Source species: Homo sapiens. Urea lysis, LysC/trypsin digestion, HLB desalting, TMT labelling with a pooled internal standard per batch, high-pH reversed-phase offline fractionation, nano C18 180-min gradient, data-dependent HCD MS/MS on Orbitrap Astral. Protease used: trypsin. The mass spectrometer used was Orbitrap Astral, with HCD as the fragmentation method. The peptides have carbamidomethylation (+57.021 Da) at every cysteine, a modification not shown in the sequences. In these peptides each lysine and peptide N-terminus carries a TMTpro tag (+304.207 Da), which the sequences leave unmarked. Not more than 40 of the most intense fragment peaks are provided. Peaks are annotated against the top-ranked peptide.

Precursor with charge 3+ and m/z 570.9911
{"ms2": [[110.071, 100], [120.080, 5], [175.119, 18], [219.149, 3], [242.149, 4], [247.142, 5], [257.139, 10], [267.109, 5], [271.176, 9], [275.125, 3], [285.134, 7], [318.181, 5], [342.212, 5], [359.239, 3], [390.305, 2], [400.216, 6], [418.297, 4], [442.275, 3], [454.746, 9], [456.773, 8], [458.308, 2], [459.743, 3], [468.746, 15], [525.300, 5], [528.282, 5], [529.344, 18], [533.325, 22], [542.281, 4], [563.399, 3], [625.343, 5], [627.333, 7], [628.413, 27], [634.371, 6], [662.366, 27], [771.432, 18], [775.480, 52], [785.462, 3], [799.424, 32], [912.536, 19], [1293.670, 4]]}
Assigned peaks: y1 +R (175.119), y3 +AL (359.239), y4 +V (458.308), y5 +A (529.344), y6 +V (628.413), y7 +F (775.480), y8 +H (912.536), y8(2+) (456.773), y9(2+) +H (525.300), y11 +DE (1293.670), b1 +I (418.297), b2 +D (533.325), b3 +E (662.366), b4 +H (799.424), b4(2+) (400.216), b5(2+) +H (468.746), b6(2+) +F (542.281), b8(2+) +VA (627.333), y2-NH3 (271.176), y3-NH3 (342.212), b5-H2O(2+) (459.743), a1 (390.305), a3 (634.371), a4 (771.432), FV-CO internal (219.149), AVA internal (242.149), FV internal (247.142), HF-CO internal (257.139), EH internal (267.109), HH internal (275.125), HF internal (285.134), FVA internal (318.181), Imm-H (110.071), Imm-F (120.080)
Possible peptides:
1. IDEHHFVAVALR (confident, 99%)
Modifications: only the fixed ones; Calculated mass: 1709.9538 Da; Precursor error: -1.3 ppm; Intensity explained: 94%; Cleavages seen: 10 of 11; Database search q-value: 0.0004; Taxon: Homo sapiens; Neutral mass: 1709.951 Da; Residues the ladder does not order: A10-L11